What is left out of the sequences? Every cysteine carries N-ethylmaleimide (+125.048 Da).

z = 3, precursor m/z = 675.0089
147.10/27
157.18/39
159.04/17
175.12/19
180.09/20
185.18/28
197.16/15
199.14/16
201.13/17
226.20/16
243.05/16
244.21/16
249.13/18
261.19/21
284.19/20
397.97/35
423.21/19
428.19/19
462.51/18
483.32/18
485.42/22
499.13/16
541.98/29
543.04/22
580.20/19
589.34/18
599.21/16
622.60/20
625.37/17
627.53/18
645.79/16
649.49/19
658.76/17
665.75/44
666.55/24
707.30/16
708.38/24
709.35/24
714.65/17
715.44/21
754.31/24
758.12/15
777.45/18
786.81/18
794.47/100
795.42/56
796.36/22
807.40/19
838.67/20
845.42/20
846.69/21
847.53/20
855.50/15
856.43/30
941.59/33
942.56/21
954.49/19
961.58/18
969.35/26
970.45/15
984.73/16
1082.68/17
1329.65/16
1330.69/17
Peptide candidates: {"LM(ox)ATM(ox)FQNLFPSINVHK": "99%"}
Calculated mass: 2022.0067 Da; Matched intensity: 37%; Bonds covered: 11 of 16; Protein's organism: Homo sapiens; Measured neutral mass: 2022.005 Da
Peak identities:
147.10,y1
284.19,y2
249.13,y4 2+
794.47,y7
397.97,y7 2+
941.59,y8
846.69,y14 2+
261.19,b2
580.20,b5
855.50,b7
969.35,b8
485.42,b8 2+
541.98,b9 2+
707.30,b12 2+
777.45,y7-NH3
243.05,b2-H2O
795.42,y7 iso1
942.56,y8 iso1
970.45,b8 iso1

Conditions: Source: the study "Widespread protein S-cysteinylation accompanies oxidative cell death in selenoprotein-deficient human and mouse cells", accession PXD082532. Species in the dataset: Homo sapiens and Mus musculus. The study asks whether disrupting selenocysteine metabolism upstream of GPX4 drives oxidative cell death, measuring protein S-cysteinylation. PSTK-knockout human HT-1080 cells and Txnrd1-knockout mouse Pfa1 cells were treated with or without buthionine sulfoximine to deplete glutathione, in the presence of liproxstatin-1, and cysteinylated, NEM-capped and unmodified cysteines were quantified in the same run. The sample: extract: in-gel tryptic digest. The digest was prepared with trypsin. Fragmentation by HCD; spectra measured on Orbitrap Fusion Lumos. Expect fragment mass errors of up to 0.5 m/z.